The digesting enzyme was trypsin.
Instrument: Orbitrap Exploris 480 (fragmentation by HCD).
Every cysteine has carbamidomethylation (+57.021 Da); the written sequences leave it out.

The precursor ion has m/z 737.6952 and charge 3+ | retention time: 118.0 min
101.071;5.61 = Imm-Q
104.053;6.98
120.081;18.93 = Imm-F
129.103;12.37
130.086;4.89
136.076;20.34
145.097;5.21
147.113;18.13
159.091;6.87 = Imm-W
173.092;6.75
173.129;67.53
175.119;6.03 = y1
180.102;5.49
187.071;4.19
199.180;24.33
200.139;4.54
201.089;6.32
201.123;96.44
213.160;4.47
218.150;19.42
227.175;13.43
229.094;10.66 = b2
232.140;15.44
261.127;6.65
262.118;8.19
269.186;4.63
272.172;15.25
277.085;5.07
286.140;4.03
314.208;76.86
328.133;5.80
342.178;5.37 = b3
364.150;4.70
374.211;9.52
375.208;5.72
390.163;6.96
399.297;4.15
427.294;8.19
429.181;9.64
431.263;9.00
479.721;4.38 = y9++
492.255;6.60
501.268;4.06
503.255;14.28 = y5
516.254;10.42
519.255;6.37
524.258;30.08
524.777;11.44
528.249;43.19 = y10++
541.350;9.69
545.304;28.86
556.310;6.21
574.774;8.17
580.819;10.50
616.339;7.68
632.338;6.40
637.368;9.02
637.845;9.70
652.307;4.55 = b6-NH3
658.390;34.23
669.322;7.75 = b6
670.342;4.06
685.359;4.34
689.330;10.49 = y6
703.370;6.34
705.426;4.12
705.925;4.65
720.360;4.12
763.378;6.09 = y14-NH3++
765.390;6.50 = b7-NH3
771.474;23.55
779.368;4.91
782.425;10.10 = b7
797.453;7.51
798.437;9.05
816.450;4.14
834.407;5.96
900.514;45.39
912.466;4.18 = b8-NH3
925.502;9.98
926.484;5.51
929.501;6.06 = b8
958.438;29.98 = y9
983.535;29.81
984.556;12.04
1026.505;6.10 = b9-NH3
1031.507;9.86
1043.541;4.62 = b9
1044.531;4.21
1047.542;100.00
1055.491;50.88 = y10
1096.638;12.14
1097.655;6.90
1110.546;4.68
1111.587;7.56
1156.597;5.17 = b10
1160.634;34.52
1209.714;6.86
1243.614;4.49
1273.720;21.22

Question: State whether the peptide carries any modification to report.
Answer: No, none to report.

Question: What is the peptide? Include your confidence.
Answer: NNLQQALFNLPPGDWAAGER [0.90]
Apparently also in the isolation window: TVLIM(+15.99)ELINNVAK [z=2] - 147.113 is y1; 201.123 is b2; 218.150 is y2; 314.208 is b3; 427.294 is b4; 431.263 is y4; 545.304 is y5; 658.390 is y6; 703.370 is b6; 771.474 is y7; 816.450 is b7; 900.514 is y8; 1160.634 is y10; 1273.720 is y11